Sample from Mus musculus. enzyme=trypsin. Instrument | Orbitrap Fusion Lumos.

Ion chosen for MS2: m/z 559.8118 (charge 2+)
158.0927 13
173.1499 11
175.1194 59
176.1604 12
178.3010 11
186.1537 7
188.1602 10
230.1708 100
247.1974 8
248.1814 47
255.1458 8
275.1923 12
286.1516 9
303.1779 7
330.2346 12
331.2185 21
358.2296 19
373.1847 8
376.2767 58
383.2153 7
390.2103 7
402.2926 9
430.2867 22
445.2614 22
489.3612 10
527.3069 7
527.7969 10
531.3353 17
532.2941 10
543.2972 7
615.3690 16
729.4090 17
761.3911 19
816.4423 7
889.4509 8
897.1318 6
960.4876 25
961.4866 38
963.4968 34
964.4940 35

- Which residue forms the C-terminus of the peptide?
  Arginine [R].

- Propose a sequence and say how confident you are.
  [TMT6plex]-QSLGNSQR
Certainty: confident

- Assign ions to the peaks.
  y1-NH3: 158.0927
y1: 175.1194
intact tag: 230.1708
y2-NH3: 286.1516
y2: 303.1779
a1: 330.2346
b1: 358.2296
y3-NH3: 373.1847
y3: 390.2103
b2: 445.2614
b4: 615.3690
b5: 729.4090
y7: 761.3911
b6: 816.4423

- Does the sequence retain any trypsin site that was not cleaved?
  There are none.

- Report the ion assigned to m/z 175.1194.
  The peak at m/z 175.1194 is the ion y1, which here means the last residue (R), charge 1+.